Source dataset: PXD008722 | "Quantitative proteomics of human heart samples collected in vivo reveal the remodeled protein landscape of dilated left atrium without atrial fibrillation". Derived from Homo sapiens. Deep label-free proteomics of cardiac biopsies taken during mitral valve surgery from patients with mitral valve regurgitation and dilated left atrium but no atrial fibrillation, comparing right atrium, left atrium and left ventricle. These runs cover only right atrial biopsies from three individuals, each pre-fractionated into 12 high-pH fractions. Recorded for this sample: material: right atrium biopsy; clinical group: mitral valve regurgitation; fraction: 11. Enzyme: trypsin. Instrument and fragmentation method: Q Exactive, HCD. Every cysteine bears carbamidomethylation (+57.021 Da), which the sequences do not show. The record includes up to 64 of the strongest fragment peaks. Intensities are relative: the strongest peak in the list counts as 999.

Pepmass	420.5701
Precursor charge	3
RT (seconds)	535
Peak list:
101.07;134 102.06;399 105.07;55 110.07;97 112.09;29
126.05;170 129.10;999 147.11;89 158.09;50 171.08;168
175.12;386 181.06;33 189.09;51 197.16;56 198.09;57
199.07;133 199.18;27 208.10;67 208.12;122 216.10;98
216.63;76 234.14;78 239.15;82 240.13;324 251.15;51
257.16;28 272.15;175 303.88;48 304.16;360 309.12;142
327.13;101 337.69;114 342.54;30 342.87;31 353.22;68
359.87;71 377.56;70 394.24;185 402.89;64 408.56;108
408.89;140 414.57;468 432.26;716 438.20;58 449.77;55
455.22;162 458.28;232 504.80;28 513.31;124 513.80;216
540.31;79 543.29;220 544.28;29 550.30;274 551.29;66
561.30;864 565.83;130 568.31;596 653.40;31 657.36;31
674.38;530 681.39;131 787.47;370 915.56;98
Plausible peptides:
1. ESQKLLEKER (very strong)
Modifications: none; Formula: C53H94N16O19; Calculated mass: 1258.6881 Da; Precursor mass error: +0.3 ppm; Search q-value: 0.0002; Observed mass: 1258.688 Da
Peak labels: 101.07 = Q immonium, 102.06 = a(1)+, 112.09 = R-NH3 immonium, 158.09 = y(1)-NH3+, 175.12 = y(1)+, 189.09 = a(2)+, 198.09 = SQ-H2O internal, 199.07 = b(2)-H2O+, 208.12 = y(3)-NH3++, 216.10 = SQ internal, 216.63 = y(3)++, 257.16 = QK internal, 272.15 = y(4)-H2O++, 304.16 = y(2)+, 327.13 = b(3)-H2O+, 337.69 = y(5)++, 377.56 = y(9)+++, 394.24 = y(6)++, 414.57 = precursor-H2O+++, 432.26 = y(3)+, 449.77 = y(7)-NH3++, 455.22 = b(4)-H2O+, 458.28 = y(7)++, 513.31 = y(8)-H2O++, 513.80 = y(8)-NH3++, 543.29 = y(4)-H2O+, 544.28 = y(4)-NH3+, 561.30 = y(4)+, 565.83 = y(9)++, 568.31 = b(5)-H2O+, 657.36 = y(5)-NH3+, 674.38 = y(5)+, 681.39 = b(6)-H2O+, 787.47 = y(6)+, 915.56 = y(7)+